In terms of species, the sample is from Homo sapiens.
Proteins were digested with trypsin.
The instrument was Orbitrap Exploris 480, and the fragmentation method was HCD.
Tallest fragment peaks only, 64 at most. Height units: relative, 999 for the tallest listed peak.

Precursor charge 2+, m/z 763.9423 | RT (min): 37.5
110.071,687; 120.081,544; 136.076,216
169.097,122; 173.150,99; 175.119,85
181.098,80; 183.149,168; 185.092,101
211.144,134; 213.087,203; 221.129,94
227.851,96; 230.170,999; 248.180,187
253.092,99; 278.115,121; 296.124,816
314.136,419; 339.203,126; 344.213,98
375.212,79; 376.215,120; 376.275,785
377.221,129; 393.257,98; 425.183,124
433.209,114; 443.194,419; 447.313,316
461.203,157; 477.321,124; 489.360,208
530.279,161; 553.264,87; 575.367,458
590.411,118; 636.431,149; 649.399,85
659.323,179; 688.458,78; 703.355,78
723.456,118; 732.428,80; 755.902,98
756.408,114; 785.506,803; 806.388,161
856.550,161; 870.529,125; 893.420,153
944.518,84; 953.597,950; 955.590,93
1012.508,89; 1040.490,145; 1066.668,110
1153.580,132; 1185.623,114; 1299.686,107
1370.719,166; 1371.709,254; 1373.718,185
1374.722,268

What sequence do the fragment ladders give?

Precursor at m/z 763.9423 and 2+, hence neutral mass 1525.870 Da.

y series, read from the C-terminus, beginning at water plus a proton (19.018):
y1 376.275: +357.257 = K(+229.16)
y2 447.313: +71.038 = A
y3 575.367: +128.054 = Q
y4 688.458: +113.091 = L/I
y5 785.506: +97.048 = P
y6 856.550: +71.044 = A
y7 953.597: +97.047 = P
y8 1066.668: +113.071 = L/I
Spacing between the final y ion and MH+: 460.21 = a stretch that the mass alone does not identify

Reading from the N-terminal end, the b series starts at a proton (1.007):
b2 213.087: +212.080 = a gap that could be D + P
b3 314.136: +101.049 = T
b4 461.203: +147.067 = F

From these steps alone: (212.080 Da)TFLPAPLQAK[TMT6plex]. L is written for L/I.

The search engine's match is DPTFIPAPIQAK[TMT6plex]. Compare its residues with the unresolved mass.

DP accounts for the 212.080 gap (calc. 212.080).
Peptide mass: 1525.871 Da (calculated).

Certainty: 99%
Annotation:
120.081 → imm F
169.097 → int. PA
183.149 → int. IP-CO
185.092 → a2
211.144 → int. IP
213.087 → b2
230.170 → whole tag
296.124 → b3-H2O
314.136 → b3
339.203 → int. PIQ
376.275 → y1
433.209 → a4
443.194 → b4-H2O
447.313 → y2
461.203 → b4
575.367 → y3
649.399 → y10-NH3++
688.458 → y4
785.506 → y5
856.550 → y6
953.597 → y7
1066.668 → y8